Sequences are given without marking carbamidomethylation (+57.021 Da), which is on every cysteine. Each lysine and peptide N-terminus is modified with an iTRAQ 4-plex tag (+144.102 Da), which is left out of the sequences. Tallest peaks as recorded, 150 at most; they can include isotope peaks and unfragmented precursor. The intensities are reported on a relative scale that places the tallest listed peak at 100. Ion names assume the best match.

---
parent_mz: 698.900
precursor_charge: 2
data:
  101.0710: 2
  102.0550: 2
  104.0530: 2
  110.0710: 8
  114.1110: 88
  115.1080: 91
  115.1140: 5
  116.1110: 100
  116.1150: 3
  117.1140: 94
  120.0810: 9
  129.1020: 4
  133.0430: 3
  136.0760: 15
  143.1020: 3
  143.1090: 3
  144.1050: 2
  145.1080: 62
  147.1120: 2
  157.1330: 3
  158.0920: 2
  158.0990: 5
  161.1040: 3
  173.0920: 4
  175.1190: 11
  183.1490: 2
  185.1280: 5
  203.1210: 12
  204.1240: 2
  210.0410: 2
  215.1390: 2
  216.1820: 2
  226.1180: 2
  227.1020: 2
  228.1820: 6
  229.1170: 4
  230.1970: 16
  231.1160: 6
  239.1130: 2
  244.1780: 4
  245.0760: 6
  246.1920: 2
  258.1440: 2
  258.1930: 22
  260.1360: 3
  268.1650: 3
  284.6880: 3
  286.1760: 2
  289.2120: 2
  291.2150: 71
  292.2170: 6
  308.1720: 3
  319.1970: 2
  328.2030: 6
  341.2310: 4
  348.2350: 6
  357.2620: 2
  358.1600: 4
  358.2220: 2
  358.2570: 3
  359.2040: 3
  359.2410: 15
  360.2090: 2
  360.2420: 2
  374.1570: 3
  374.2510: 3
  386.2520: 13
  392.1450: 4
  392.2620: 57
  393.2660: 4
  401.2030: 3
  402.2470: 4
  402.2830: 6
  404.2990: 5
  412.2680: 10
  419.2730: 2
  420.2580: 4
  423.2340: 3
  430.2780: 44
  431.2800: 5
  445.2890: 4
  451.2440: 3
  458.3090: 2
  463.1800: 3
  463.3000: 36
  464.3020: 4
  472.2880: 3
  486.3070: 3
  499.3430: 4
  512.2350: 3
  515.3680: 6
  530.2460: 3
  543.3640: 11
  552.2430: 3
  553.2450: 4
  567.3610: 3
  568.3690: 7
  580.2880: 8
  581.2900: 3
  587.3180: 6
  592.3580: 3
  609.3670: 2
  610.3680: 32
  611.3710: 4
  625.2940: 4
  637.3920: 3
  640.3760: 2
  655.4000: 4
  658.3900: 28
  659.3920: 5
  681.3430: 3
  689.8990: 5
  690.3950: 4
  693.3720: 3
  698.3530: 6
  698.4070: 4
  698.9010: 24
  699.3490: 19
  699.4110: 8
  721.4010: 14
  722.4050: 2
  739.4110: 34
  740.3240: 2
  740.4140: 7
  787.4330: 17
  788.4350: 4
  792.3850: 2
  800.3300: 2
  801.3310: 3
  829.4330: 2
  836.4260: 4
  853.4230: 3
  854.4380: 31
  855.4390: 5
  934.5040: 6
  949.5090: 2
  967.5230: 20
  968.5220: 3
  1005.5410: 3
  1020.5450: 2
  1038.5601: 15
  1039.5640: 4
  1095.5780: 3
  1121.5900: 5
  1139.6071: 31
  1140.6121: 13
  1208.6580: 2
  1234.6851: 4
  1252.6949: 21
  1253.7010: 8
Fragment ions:
| m/z | ion |
|---|---|
| 291.2150 | y1 +K |
| 392.2620 | y2 +T |
| 463.3000 | y3 +A |
| 610.3680 | y4 +F |
| 739.4110 | y5 +E |
| 854.4380 | y6 +D |
| 967.5230 | y7 +L |
| 1038.5601 | y8 +A |
| 1139.6071 | y9 +T |
| 258.1930 | b1 +I |
| 359.2410 | b2 +T |
| 430.2780 | b3 +A |
| 543.3640 | b4 +L |
| 658.3900 | b5 +D |
| 787.4330 | b6 +E |
| 934.5040 | b7 +F |
| 1005.5410 | b8 +A |
| 374.2510 | y2-H2O |
| 445.2890 | y3-H2O |
| 592.3580 | y4-H2O |
| 721.4010 | y5-H2O |
| 836.4260 | y6-H2O |
| 949.5090 | y7-H2O |
| 1020.5450 | y8-H2O |
| 1121.5900 | y9-H2O |
| 341.2310 | b2-H2O |
| 412.2680 | b3-H2O |
| 640.3760 | b5-H2O |
| 230.1970 | a1 |
| 402.2830 | a3 |
| 515.3680 | a4 |
| 689.8990 | parent-H2O^2 |
| 698.9010 | parent^2 |
| 157.1330 | internal AL-CO |
| 173.0920 | internal TA |
| 185.1280 | internal AL |
| 229.1170 | internal LD |
| 245.0760 | internal DE |
| 268.1650 | internal TAL-H2O |
| 286.1760 | internal TAL |
| 358.1600 | internal LDE |
| 392.1450 | internal DEF |
| 401.2030 | internal TALD |
| 463.1800 | internal DEFA |
| 102.0550 | immonium E |
| 120.0810 | immonium F |
| 145.1080 | whole tag |
| 114.1110 | reporter ion |
| 115.1080 | reporter ion |
| 115.1140 | reporter ion |
| 116.1110 | reporter ion |
| 116.1150 | reporter ion |
| 117.1140 | reporter ion |
| 292.2170 | y1 13C |
| 360.2420 | b2 13C |
| 393.2660 | y2 13C |
| 431.2800 | b3 13C |
| 464.3020 | y3 13C |
| 611.3710 | y4 13C |
| 659.3920 | b5 13C |
| 690.3950 | parent-H2O^2 13C |
| 722.4050 | y5-H2O 13C |
| 740.4140 | y5 13C |
| 788.4350 | b6 13C |
| 855.4390 | y6 13C |
| 968.5220 | y7 13C |
| 1039.5640 | y8 13C |
| 1140.6121 | y9 13C |
Candidates:
1. ITALDEFATK | 0.99
Modifications: only the fixed ones | Formula: C58[13C]6H105N13[15N]2O19 | Calculated monoisotopic mass: 1395.7853 Da | Bonds covered: 9 of 9 | Organism: Mus musculus | Measured neutral mass: 1395.785 Da | Residues whose order the peaks leave open: none

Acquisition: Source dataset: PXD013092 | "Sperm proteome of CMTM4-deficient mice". Source organism: Mus musculus. Recorded for this sample: material: sperm; itraq mix: Cmtm4 knockout and wild type. The sample was digested using trypsin. MS/MS acquired on Q Exactive.